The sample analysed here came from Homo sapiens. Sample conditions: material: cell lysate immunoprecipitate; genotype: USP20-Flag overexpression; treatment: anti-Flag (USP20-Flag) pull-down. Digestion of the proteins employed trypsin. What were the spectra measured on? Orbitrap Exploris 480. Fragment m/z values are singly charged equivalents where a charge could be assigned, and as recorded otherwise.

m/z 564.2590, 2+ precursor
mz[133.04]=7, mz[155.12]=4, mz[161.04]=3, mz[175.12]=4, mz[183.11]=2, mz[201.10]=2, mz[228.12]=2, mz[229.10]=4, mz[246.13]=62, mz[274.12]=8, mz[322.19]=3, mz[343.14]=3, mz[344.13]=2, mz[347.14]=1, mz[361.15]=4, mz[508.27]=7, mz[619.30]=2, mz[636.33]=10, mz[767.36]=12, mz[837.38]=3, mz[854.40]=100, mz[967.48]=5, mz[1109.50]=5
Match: C(cam)ISMQWFR
Probability: 0.99
Other contenders: -
PTMs: carbamidomethylation on C1
Molecular formula: C50H74N14O12S2
Theoretical neutral mass: 1126.5052 Da
Backbone bonds with an ion: 7 of 7
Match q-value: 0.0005
Measured neutral mass: 1126.503 Da
Residues whose order the peaks leave open: none
Annotation: 854.40 -> y6 | 246.13 -> a2 | 767.36 -> y5 | 636.33 -> y4 | 274.12 -> b2 | 133.04 -> a1 | 508.27 -> y3 | 967.48 -> y7 | 361.15 -> b3 | 175.12 -> y1 | 837.38 -> y6-NH3 | 343.14 -> b3-H2O | 322.19 -> y2 | 619.30 -> y4-NH3 | 347.14 -> internal SMQ